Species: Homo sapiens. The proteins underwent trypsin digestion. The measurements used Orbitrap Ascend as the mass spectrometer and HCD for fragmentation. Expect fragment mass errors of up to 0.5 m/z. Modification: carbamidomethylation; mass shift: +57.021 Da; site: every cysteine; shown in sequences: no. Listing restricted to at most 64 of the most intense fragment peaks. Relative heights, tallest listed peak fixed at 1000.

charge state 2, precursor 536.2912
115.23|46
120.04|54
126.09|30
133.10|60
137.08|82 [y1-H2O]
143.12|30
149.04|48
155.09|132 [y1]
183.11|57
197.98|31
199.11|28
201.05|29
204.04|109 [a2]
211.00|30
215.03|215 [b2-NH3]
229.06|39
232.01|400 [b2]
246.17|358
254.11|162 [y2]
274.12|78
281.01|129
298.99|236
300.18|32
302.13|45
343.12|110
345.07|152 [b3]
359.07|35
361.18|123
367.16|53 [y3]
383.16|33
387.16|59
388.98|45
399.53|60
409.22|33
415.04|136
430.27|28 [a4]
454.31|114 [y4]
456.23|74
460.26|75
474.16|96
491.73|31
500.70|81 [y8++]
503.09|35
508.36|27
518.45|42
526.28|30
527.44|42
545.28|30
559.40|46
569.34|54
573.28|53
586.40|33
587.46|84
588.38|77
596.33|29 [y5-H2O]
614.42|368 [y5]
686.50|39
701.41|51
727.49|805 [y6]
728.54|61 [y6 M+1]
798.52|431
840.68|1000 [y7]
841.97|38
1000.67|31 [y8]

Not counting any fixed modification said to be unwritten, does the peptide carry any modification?
Yes, it is modified: a heavy SILAC label on K9.

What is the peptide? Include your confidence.
ACLLCSLVK(+8.01) 99%

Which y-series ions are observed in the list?
y1, y2, y3, y4, y5, y6, y7 and y8.

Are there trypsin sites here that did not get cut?
Zero.

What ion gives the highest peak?
m/z 840.68 = y7; the last 7 residues (LLCSLVK), charge 1+.